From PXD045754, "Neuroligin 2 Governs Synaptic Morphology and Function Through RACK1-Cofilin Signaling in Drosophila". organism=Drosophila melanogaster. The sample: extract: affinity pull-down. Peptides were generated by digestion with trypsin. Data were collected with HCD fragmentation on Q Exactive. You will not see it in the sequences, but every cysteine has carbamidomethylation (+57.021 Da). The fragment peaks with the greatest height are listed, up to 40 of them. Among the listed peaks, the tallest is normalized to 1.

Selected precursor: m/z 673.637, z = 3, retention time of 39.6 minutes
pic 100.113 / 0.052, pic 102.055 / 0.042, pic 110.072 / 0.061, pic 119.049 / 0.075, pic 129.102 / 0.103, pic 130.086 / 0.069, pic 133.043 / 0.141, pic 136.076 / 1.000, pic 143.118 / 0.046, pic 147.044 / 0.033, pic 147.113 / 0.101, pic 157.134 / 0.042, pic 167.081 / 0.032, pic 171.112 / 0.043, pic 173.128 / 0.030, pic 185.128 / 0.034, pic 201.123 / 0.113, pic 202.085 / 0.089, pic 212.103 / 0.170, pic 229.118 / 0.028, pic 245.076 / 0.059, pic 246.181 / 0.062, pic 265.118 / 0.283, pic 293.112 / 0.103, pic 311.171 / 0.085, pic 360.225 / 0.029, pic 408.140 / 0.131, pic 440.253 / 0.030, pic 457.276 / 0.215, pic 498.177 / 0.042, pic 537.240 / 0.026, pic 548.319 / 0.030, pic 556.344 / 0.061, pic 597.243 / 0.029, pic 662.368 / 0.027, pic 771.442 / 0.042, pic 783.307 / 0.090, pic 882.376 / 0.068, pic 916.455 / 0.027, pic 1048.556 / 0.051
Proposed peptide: YEDICPSTHNMDVPNVK, secure
Modified residues: only the fixed ones; Calculated mass: 2017.8874 Da; Matched intensity: 79%; Bonds covered: 8 of 16; Source protein: Eukaryotic translation initiation factor 5A (eEF5, Q9GU68); Position in protein: 70-86; Neutral mass: 2017.889 Da; Residues whose order the peaks leave open: Y1-E2, I4-H9, N10-D12
Ions assigned: immonium E at 102.055; immonium H at 110.072; y1-H2O at 129.102; y1-NH3 at 130.086; immonium C(cam) at 133.043; immonium Y at 136.076; y1 at 147.113; int. DI-CO at 201.123; int. PN at 212.103; int. DI at 229.118; int. ED at 245.076; y2 at 246.181; a2 at 265.118; b2 at 293.112; int. VPN at 311.171; y3 at 360.225; b3 at 408.140; y4-NH3 at 440.253; y4 at 457.276; int. HNMD at 498.177; int. PSTHN at 537.240; y5 at 556.344; y8 at 916.455